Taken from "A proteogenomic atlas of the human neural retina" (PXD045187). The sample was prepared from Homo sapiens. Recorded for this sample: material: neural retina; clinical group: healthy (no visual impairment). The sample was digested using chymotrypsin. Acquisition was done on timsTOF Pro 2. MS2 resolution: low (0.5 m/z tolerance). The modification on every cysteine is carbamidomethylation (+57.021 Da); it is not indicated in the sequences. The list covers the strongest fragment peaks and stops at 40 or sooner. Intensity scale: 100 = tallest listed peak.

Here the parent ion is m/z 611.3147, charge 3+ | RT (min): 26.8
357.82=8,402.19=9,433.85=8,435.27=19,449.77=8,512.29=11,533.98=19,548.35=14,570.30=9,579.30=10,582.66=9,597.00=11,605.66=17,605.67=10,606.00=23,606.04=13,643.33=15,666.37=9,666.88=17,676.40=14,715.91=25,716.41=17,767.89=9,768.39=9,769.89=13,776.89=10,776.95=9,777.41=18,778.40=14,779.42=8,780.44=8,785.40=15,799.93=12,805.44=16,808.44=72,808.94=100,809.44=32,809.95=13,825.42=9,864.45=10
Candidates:
1. SEGQVRQLEEQLRIM[Oxidation], probability 99%
Mods: oxidation on M15
Error: -1.9 ppm
Matched intensity: 37%
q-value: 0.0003
Interpreted peaks:
* 402.19 = b4
* 435.27 = y3
* 449.77 = b8(2+)
* 548.35 = y4
* 605.66 = precursor-18(3+)
* 666.37 = y10(2+)
* 676.40 = y5
* 715.91 = y11(2+)
* 768.39 = b13-18(2+) or b7-17
* 777.41 = b13(2+)
* 785.40 = b7
* 805.44 = y6
* 808.44 = y13(2+)